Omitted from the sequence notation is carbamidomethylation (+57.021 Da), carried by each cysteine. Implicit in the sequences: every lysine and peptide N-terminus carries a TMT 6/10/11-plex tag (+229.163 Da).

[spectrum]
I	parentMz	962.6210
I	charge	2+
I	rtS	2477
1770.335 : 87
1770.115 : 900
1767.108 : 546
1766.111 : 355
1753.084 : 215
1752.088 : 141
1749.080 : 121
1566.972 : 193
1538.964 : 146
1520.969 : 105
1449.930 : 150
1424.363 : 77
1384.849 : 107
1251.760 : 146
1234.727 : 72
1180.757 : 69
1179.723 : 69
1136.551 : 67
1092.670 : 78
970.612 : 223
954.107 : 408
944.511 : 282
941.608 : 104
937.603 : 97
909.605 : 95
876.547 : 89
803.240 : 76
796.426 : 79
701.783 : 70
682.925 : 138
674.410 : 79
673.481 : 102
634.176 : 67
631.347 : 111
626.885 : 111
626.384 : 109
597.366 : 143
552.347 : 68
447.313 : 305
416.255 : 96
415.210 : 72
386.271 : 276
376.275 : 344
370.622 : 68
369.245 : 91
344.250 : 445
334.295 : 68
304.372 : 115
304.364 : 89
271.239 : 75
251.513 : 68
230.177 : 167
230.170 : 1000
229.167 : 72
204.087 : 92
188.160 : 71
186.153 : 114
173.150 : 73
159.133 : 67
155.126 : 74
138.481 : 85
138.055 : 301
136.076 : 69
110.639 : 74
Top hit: RPNKPAELIAK
Confidence: confident
Modified residues: only the fixed ones
Chemical formula: C79[13C]12H157N20[15N]3O21
Theoretical neutral mass: 1923.2238 Da
Error: +1.9 ppm
Cleavages seen: 7 of 10
Neutral mass: 1923.227 Da
Peak assignments: cleaved tag 230.170, p-NH3²⁺ 954.107, y1 376.275, y2 447.313, b1 386.271, y7 970.612, b7 1251.760, y10 1538.964, b3 597.366, b8²⁺ 682.925, b7²⁺+i 626.885, b7²⁺ 626.384, y10-H2O 1520.969, y4 673.481, b4-NH3 937.603, b8-NH3²⁺ 674.410, b7-NH3 1234.727

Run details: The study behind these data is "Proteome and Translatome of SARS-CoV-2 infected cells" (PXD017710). The biological source of the sample is Homo sapiens. Sample conditions: run type: fraction series; material: cells; fraction: 7. Digestion protease: trypsin. For these measurements the instrument was Q Exactive HF and fragmentation was done by HCD.